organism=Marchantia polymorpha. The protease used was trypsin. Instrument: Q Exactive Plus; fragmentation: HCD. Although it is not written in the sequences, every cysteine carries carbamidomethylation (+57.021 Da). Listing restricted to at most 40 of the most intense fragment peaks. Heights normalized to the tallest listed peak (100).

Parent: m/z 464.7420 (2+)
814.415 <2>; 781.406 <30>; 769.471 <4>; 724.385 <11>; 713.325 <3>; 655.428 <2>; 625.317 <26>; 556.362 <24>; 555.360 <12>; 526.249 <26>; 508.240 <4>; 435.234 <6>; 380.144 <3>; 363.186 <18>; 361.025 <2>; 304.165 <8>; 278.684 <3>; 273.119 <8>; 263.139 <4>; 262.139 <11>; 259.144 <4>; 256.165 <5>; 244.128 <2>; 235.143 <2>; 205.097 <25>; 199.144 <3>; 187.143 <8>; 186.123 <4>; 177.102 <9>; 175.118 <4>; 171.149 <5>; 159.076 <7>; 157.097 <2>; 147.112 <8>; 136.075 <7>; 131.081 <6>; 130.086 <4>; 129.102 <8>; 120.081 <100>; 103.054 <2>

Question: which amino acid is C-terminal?
Lysine (K)

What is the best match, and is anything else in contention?
FGVVYTDK (confident)

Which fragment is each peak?
ion	m/z
Imm-F	120.081
y1-H2O	129.102
y1-NH3	130.086
Imm-Y	136.075
y1	147.112
int GV	157.097
int VV-CO	171.149
a2	177.102
int VV	199.144
b2	205.097
int VY-CO	235.143
y2-H2O	244.128
int GVV	256.165
y2	262.139
int VY	263.139
b3	304.165
y3	363.186
int YTD	380.144
y4-H2O	508.240
y4	526.249
y5	625.317
y6	724.385
y7	781.406

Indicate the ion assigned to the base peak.
m/z 120.081 is identified as Imm-F, representing the immonium ion of phenylalanine.

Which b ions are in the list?
b2 and b3.

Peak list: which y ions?
y1, y2, y3, y4, y5, y6 and y7.

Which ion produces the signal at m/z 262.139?
m/z: 262.139 | Ion: y2 | Description: the last 2 residues (DK), charge 1+